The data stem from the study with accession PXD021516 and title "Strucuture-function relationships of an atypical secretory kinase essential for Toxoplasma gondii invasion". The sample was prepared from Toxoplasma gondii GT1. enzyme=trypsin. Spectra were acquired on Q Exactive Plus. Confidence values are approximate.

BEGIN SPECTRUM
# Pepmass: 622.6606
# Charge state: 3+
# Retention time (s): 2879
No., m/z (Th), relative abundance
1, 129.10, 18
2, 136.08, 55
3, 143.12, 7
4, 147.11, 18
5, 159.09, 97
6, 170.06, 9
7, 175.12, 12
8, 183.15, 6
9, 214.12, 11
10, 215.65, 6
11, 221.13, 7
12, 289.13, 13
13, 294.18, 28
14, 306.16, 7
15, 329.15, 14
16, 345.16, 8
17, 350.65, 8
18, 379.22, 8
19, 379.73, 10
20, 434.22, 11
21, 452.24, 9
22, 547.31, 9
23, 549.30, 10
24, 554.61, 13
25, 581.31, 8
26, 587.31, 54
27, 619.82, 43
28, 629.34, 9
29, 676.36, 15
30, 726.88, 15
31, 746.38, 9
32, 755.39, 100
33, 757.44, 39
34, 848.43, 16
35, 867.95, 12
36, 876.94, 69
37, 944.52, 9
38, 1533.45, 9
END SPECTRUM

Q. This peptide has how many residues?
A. A total of 16 residues.

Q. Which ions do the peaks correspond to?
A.
  136.08 immonium Y
  143.12 a(2)
  159.09 immonium W
  175.12 y(1)
  345.16 internal-WGT
  619.82 y(10)^2
  676.36 y(11)^2
  726.88 y(12)^2
  746.38 b(13)^2
  755.39 y(13)^2
  848.43 y(14)^2
  867.95 y(15)-H2O^2
  876.94 y(15)^2

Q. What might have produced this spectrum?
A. IGWGTIYNTMRPTISR, probability 99%

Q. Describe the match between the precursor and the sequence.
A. The m/z calculates to 622.6612, so the error is -1.0 ppm.

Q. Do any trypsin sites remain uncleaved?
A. None.

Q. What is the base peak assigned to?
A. That peak, m/z 755.39, is y(13)^2: the last 13 residues (GTIYNTMRPTISR), charge 2+.

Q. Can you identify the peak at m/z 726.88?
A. The m/z 726.88 peak is y(12)^2, meaning the last 12 residues (TIYNTMRPTISR), charge 2+.